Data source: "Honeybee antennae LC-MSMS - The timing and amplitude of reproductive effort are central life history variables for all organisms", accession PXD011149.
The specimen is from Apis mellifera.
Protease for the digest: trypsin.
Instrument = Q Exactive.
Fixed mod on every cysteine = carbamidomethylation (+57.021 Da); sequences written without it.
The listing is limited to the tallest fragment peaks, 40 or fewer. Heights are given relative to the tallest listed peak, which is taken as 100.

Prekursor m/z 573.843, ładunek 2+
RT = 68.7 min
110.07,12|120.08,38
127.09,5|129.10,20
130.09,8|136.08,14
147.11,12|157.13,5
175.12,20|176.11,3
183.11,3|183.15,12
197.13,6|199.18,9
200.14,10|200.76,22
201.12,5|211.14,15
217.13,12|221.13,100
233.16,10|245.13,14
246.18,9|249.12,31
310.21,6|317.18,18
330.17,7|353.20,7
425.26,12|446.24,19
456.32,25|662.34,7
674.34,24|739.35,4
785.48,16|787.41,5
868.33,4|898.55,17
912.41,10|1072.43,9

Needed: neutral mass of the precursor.
That works out to 1145.671 Da: (m/z − 1.00728) × 2.

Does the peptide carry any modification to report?
No, none to report.

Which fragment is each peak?
y1+ (147.11); y2+ (246.18); y4+ (456.32); y7+ (785.48); y8+ (898.55); b2+ (249.12); y1-H2O+ (129.10); y1-NH3+ (130.09); a2+ (221.13); int. LS-H2O (183.11); int. LP-CO (183.15); int. LS (201.12); int. LP (211.14); int. PIV (310.21); int. LSE (330.17); F immonium (120.08)

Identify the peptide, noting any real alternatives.
TFLSELPIVK - 0.99

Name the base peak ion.
The annotation at m/z 221.13 is a2+, which stands for the first 2 residues (TF), charge 1+, minus CO.

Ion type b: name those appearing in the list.
b2.

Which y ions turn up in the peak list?
y1, y2, y4, y7 and y8.